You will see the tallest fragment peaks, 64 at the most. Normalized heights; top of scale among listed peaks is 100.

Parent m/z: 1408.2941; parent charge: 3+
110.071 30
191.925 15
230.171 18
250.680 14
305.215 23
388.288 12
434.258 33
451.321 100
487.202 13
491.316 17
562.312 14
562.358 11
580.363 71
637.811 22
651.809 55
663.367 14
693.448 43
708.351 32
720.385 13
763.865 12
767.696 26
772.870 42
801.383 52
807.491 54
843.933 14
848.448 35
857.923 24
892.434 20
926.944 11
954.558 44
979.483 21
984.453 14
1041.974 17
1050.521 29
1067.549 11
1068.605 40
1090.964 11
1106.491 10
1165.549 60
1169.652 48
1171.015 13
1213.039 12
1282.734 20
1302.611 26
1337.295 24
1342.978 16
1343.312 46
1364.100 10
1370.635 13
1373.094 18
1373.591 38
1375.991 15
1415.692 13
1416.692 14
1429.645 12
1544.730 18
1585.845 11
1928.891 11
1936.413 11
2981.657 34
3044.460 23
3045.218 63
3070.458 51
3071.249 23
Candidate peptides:
- (+304.21)-EQTGQMADHLEGLS(+79.97)S(+79.97)DDEETSTDITNFNLEK(+304.21) (confidence 80%)
- (+304.21)-EQTGQMADHLEGLS(+79.97)SDDEET(+79.97)STDITNFNLEK(+304.21) (confidence 10%)
Protein match: PAX3- and PAX7-binding protein 1 (Paxbp1, P58501); Residues: 546-576
Annotated peaks under the best match: H immonium = 110.071 | whole tag = 305.215 | b1 = 434.258 | y1 = 451.321 | b2 = 562.312 | y2-H2O = 562.358 | y2 = 580.363 | b9++ = 651.809 | b3 = 663.367 | y3 = 693.448 | b10++ = 708.351 | b4 = 720.385 | b11-H2O++ = 763.865 | b11++ = 772.870 | b12++ = 801.383 | y4 = 807.491 | b5 = 848.448 | b13++ = 857.923 | b14-H3PO4++ = 892.434 | y5 = 954.558 | b6 = 979.483 | b7 = 1050.521 | y6 = 1068.605 | b17-H3PO4++ = 1090.964 | b8 = 1165.549 | y7 = 1169.652 | y8 = 1282.734 | b9 = 1302.611 | b10 = 1415.692 | b10 isotope = 1416.692 | b11 = 1544.730 | y11 = 1585.845

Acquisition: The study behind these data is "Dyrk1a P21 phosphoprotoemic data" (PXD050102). The sample material stems from Mus musculus. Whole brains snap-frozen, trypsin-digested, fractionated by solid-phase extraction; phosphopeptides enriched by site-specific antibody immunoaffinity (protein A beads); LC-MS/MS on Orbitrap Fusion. The sample: material: whole brain; time: postnatal day 21; extract: phosphopeptide immunoaffinity enrichment. Digestion: trypsin. Instrument: Orbitrap Fusion (fragmentation by HCD).